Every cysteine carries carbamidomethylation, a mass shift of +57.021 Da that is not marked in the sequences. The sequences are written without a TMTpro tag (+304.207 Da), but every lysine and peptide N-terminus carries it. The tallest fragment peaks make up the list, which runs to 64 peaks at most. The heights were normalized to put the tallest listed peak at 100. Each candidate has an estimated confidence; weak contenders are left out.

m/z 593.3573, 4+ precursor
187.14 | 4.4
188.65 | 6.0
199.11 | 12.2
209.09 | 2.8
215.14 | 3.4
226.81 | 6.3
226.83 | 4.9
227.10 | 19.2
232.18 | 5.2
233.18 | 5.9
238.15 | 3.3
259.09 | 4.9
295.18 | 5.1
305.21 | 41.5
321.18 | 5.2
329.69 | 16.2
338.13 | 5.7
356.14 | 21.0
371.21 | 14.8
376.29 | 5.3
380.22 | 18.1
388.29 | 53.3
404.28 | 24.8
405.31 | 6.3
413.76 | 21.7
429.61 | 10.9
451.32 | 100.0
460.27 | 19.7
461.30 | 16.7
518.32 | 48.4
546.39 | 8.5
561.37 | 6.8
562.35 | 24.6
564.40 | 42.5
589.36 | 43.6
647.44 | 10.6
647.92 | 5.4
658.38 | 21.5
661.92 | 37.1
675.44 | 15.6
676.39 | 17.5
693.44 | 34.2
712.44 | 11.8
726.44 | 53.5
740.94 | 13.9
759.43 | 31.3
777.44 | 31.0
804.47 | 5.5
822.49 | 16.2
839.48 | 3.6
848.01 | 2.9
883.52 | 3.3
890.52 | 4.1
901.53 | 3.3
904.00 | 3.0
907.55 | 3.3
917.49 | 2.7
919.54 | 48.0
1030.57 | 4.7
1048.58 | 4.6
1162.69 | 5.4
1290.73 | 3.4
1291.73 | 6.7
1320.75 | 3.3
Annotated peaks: 451.32 [y1 +K], 564.40 [y2 +I], 693.44 [y3 +E], 822.49 [y4 +E], 919.54 [y5 +P], 460.27 [y5^2], 1048.58 [y6 +E], 740.94 [y7^2 +K], 848.01 [y9^2 +TL], 404.28 [b1 +V], 518.32 [b2 +N], 589.36 [b3 +A], 676.39 [b4 +S], 777.44 [b5 +T], 890.52 [b6 +L], 661.92 [b7^2 +K], 726.44 [b8^2 +E], 839.48 [b10^2 +PE], 904.00 [b11^2 +E], 546.39 [y2-18], 675.44 [y3-18], 804.47 [y4-18], 901.53 [y5-18], 1030.57 [y6-18], 658.38 [b4-18], 759.43 [b5-18], 376.29 [a1], 561.37 [a3], 187.14 [int. TL-28], 199.11 [int. EP-28], 209.09 [int. EP-18], 215.14 [int. TL], 227.10 [int. EP], 259.09 [int. EE], 338.13 [int. EPE-18], 356.14 [int. EPE], 562.35 [int. KE], 647.44 [int. TLK], 305.21 [cleaved tag]
Ranked matches:
1. VNASTLKEPEEIK, probability 99%
Modified residues: only the fixed ones; Mass error: +0.6 ppm; Matched intensity: 77%; Stretches of unproven order: none

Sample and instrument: Protease: trypsin. The instrument used was Orbitrap Fusion Lumos.